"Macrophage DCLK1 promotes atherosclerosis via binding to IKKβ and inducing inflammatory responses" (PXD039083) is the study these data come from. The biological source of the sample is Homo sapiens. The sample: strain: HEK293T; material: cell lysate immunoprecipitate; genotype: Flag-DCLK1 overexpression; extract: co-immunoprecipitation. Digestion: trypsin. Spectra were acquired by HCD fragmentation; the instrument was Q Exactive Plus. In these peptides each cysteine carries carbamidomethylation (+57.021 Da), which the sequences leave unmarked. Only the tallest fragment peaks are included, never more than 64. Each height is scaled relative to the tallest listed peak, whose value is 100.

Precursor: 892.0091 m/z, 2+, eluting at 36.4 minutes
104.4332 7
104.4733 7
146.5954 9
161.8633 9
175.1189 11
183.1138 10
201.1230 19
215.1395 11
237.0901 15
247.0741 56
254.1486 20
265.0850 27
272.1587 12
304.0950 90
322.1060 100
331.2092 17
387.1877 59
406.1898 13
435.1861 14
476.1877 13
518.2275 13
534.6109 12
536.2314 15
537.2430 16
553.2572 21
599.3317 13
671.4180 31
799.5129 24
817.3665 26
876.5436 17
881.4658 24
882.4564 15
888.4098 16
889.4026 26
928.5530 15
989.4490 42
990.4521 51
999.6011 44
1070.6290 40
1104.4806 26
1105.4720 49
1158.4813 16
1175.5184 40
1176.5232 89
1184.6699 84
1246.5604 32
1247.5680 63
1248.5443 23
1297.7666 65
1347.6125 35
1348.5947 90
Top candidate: VTADVINAAEKLQVVGR (prob. 0.99)
Elemental formula: C77H135N23O25
Monoisotopic mass: 1781.9999 Da
Precursor mass error: +2.1 ppm
Intensity explained: 29%
Backbone bonds with an ion: 12 of 16
Protein: D-3-phosphoglycerate dehydrogenase (PHGDH, O43175)
Taxon: Homo sapiens
Order taken from the database: V1-T2, L12-V14, V15-G16
Fragment assignments: 175.1189 -> y1, 331.2092 -> y3, 671.4180 -> y6, 799.5129 -> y7, 928.5530 -> y8, 999.6011 -> y9, 1070.6290 -> y10, 1184.6699 -> y11, 1297.7666 -> y12, 201.1230 -> b2, 272.1587 -> b3, 387.1877 -> b4, 599.3317 -> b6, 183.1138 -> b2-H2O, 254.1486 -> b3-H2O